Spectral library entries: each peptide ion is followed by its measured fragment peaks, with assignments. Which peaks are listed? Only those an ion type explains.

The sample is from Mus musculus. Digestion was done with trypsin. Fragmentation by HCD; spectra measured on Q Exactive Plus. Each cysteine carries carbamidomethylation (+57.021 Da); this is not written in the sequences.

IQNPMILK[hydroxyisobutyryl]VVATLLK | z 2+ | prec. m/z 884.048
129.102: 48 y1-H2O
225.124: 33 b2-NH3
242.150: 100 b2
342.185: 58 internal PMI
644.430: 36 y6
669.398: 64 internal PMILK[hydroxyisobutyryl]
743.512: 60 y7
957.627: 38 y8
1070.711: 45 y9
1183.800: 55 y10
1411.899: 45 y12
Probability correct: 90%

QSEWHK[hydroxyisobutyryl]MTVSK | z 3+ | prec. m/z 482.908
102.055: 18 E immonium
110.072: 33 H immonium
129.103: 100 y1-H2O
130.087: 42 y1-NH3
147.113: 52 y1
159.092: 32 W immonium
173.129: 33 internal TV-CO
198.088: 8 b2-H2O
199.073: 17 b2-NH3
201.124: 8 internal TV
216.134: 19 y2-H2O
234.145: 74 y2
324.146: 9 internal WH
327.130: 7 b3-H2O
333.214: 15 y3
352.200: 7 internal HK[hydroxyisobutyryl]
429.216: 6 internal K[hydroxyisobutyryl]MT-H2O
432.704: 22 b6-H2O++
434.264: 17 y4
447.226: 6 internal K[hydroxyisobutyryl]MT
458.752: 20 y7++
513.210: 6 b4-H2O
538.277: 7 internal WHK[hydroxyisobutyryl]
543.277: 7 y8-NH3++
551.794: 7 y8++
565.304: 19 y5
607.302: 8 y9-H2O++
650.270: 11 b5-H2O
651.253: 12 b5-NH3
668.285: 8 b5
779.438: 16 y6
865.385: 10 b6-NH3
916.487: 9 y7
Probability correct: 90%

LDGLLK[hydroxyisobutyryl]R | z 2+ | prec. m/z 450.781
112.087: 2 R-NH3 immonium
158.093: 6 y1-NH3
173.057: 2 internal DG
175.119: 41 y1
201.124: 25 a2
229.119: 20 b2
286.140: 25 b3
328.224: 4 internal LK[hydroxyisobutyryl]
372.225: 17 y2-NH3
389.252: 16 y2
399.229: 3 b4
484.326: 2 y3-H2O
485.308: 5 y3-NH3
502.336: 48 y3
615.419: 9 y4
655.421: 3 y5-NH3
672.443: 100 y5
769.460: 11 y6-H2O
787.471: 76 y6
Probability correct: 90%